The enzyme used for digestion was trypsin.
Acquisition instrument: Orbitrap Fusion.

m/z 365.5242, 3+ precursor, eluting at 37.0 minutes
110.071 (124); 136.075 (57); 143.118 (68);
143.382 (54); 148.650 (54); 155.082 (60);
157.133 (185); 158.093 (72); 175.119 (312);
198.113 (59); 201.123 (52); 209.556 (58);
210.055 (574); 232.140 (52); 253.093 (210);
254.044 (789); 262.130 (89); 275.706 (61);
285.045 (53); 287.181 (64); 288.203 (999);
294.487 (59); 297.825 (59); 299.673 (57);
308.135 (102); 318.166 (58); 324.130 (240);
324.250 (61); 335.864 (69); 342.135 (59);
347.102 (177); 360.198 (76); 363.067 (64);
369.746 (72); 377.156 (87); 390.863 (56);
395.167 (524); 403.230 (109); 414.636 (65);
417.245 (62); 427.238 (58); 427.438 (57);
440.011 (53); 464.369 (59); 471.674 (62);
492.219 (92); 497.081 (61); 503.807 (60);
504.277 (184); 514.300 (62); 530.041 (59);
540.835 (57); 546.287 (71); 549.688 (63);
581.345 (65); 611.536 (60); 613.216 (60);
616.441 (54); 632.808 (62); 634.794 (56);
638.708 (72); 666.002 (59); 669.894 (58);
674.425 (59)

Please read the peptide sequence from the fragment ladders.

The precursor's neutral mass is 1093.551 Da, given m/z 365.5242 and charge 3+.

Series: y; read from: C-terminus; start: water plus a proton (19.018):
y1 175.119: +156.101 = R
y2 288.203: +113.084 = L/I
y3 403.230: +115.027 = D
y4 504.277: +101.047 = T
Gap from the last y ion to MH+: 590.28 = a stretch of undetermined residues

b ions: N-terminus first, starting mass one proton (1.007):
b2 253.093: +252.086 = possibly D + H (order not shown)
b3 324.130: +71.037 = A
b4 395.167: +71.037 = A
b5 492.219: +97.052 = P

Between the cleavages of b 492.219 and y 504.277, by the precursor mass: 99.07 = V

Together the steps give <252.086>AAPVTDLR, with each open stretch written as its mass. L stands for leucine or isoleucine, which have the same mass.

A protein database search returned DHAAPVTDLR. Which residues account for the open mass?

252.086 Da is DH, whose residues add up to 252.086.
The whole peptide comes to 1093.552 Da, against 1093.551 measured.

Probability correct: 0.99
Marked peaks: imm H = 110.07; y1-17 = 158.09; y1 = 175.12; b2 = 253.09; y2 = 288.20; b3 = 324.13; b4-18 = 377.16; b4 = 395.17; y3 = 403.23; b5 = 492.22; y4 = 504.28